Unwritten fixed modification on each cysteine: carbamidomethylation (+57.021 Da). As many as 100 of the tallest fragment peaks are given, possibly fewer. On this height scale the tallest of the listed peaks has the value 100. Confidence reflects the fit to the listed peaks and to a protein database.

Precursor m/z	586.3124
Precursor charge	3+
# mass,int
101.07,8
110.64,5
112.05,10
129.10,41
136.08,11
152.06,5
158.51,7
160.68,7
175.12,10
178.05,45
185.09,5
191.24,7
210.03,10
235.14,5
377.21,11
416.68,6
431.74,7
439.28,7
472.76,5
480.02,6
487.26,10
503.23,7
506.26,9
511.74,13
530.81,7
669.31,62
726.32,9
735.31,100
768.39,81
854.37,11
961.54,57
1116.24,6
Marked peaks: [(136.08, "imm Y"), (175.12, "y1+"), (377.21, "y3+"), (506.26, "y4+"), (669.31, "y5+"), (768.39, "y6+")]
Assignment: KENLKNYVVYETTR
How sure: fairly high, 90%
Also possible: nothing close
Modified residues: none | Elemental formula: C78H125N21O25 | Calculated mass: 1755.9155 Da | Precursor error: -0.1 ppm | Share of listed intensity explained: 31% | Backbone bonds with an ion: 5 of 13 | From protein: Cell division protein DamX (damX, Q8X826) | Stretches of unproven order: K1-V8

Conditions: The sample analysed here came from Escherichia coli. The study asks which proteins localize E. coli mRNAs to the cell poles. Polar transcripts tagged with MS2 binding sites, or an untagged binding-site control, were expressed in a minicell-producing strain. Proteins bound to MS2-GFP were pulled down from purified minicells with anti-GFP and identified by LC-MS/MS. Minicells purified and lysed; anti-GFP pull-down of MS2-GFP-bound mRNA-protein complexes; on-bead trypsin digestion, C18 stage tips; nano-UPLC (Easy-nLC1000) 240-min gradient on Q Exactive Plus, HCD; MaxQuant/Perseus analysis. Enzyme used for proteolysis: trypsin. Acquired on Q Exactive Plus. Processing: isotope clusters collapsed and converted to charge 1; other peaks left as measured.